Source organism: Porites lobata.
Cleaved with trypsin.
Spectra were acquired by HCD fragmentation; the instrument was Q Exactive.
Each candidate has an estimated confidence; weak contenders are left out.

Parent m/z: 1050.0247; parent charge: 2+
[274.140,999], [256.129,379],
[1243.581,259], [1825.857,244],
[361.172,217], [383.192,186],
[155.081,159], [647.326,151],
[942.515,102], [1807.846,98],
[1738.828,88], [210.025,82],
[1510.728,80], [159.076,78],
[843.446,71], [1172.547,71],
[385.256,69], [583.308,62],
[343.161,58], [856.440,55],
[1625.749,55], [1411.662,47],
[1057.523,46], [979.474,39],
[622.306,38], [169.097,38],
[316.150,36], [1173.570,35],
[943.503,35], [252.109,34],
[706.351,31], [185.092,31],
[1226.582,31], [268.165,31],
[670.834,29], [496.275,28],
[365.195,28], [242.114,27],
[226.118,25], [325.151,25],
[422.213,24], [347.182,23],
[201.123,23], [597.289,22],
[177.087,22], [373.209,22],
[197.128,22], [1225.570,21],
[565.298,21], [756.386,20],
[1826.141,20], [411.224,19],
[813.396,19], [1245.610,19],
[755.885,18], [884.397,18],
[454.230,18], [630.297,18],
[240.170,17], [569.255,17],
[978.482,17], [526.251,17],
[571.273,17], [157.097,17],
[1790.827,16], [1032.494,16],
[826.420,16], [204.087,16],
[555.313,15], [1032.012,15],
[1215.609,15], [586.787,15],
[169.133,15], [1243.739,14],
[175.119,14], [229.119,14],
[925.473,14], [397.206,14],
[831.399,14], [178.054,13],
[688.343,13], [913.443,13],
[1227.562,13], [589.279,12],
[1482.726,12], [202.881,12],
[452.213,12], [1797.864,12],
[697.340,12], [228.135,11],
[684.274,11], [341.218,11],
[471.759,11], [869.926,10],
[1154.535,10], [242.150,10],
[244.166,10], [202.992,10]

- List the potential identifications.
  HNLGPQPVVDDAPAVDLSPGT
Confidence in the match: near certain
Alternatives: nothing close

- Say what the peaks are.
  155.081 = int. GP, 157.097 = int. SP-28, 159.076 = y2-18, 169.097 = int. AP, 169.133 = int. PV-28, 177.087 = y2, 185.092 = int. SP, 197.128 = int. PV, 201.123 = int. LS, 226.118 = int. PQ, 228.135 = int. NL, 229.119 = int. DL, 242.114 = int. SPG, 252.109 = b2, 256.129 = y3-18, 268.165 = int. LGP, 274.140 = y3, 316.150 = int. DLS, 343.161 = y4-18, 347.182 = b3-18, 361.172 = y4, 365.195 = b3, 383.192 = int. PAVD, 411.224 = int. PVVD, 422.213 = b4, 496.275 = int. PAVDL, 526.251 = int. PVVDD, 571.273 = y6-18, 583.308 = int. PAVDLS, 586.787 = b11^2, 589.279 = y6, 597.289 = int. PVVDDA, 622.306 = b12^2, 630.297 = b6-17, 647.326 = b6, 670.834 = b13^2, 697.340 = b14-18^2, 706.351 = b14^2, 755.885 = b15^2, 756.386 = b15^2 M+1, 813.396 = b16^2, 826.420 = b8-17, 843.446 = b8, 856.440 = y9, 942.515 = b9, 1226.582 = b12-17